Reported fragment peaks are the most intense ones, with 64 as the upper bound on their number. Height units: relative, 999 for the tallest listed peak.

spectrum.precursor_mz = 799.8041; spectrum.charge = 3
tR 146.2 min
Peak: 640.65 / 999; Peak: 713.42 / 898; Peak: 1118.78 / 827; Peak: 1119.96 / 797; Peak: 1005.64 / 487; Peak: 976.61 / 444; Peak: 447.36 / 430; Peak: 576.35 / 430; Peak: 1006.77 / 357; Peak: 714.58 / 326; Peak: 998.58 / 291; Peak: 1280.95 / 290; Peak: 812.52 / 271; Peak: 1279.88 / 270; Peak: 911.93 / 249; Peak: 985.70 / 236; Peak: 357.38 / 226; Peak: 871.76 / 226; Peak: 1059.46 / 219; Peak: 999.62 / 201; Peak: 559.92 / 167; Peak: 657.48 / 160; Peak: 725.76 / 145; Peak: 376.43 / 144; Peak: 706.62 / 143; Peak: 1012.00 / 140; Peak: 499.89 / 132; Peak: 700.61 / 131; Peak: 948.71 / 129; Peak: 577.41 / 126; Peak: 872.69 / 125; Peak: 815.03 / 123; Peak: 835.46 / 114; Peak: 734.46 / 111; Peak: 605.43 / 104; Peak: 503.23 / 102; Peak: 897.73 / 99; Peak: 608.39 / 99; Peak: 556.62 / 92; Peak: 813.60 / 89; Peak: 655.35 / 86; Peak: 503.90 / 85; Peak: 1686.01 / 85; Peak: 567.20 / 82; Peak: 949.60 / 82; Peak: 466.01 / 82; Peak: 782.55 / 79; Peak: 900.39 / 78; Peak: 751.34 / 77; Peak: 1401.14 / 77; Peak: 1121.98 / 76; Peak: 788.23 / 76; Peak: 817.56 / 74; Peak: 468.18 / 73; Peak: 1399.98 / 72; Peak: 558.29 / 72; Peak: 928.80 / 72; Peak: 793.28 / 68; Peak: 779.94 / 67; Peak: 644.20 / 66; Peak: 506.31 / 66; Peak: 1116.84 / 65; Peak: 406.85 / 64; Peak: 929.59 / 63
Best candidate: (tmt)-YLVETLGIPAIWVHEAK(tmt)
Estimated confidence: 99%
PTMs: a TMT 6/10/11-plex tag on the N-terminus and a TMT 6/10/11-plex tag on K17 | Formula: C109[13C]8H183N23[15N]2O28 | Theoretical neutral mass: 2396.3873 Da | Precursor mass error: +1.3 ppm | Backbone bonds with an ion: 15 of 16 | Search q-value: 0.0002 | Measured neutral mass: 2396.390 Da
Peaks accounted for: y1 +K(tmt) 376.43 | y2 +A 447.36 | y3 +E 576.35 | y4 +H 713.42 | y4^2 357.38 | y5 +V 812.52 | y5^2 406.85 | y6 +W 998.58 | y6^2 499.89 | y7^2 +I 556.62 | y9 +PA 1279.88 | y9^2 640.65 | y11^2 +GI 725.76 | b2 +(tmt)-YL 506.31 | b3 +V 605.43 | b4 +E 734.46 | b5 +T 835.46 | b6 +L 948.71 | b7 +G 1005.64 | b8 +I 1118.78 | b8^2 559.92 | b9^2 +P 608.39 | b10^2 +A 644.20 | b11 +I 1399.98 | b11^2 700.61 | b14^2 +WVH 911.93 | b16^2 +EA 1012.00 | y3-H2O 558.29 | b5-H2O 817.56 | y4 M+1 714.58 | y5 M+1 813.60 | b6 M+1 949.60 | y6 M+1 999.62 | b7 M+1 1006.77 | b11 M+1 1401.14

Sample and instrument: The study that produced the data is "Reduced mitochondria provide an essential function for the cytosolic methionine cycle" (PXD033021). Taxonomy: Paratrimastix pyriformis. Sample details: material: cells; tmt channels: differential centrifugation subcellular fractions (LOPIT). Enzyme used for proteolysis: trypsin. The instrument in this experiment was Orbitrap Fusion; ions were fragmented by CID. MS2 resolution: low (0.5 m/z tolerance).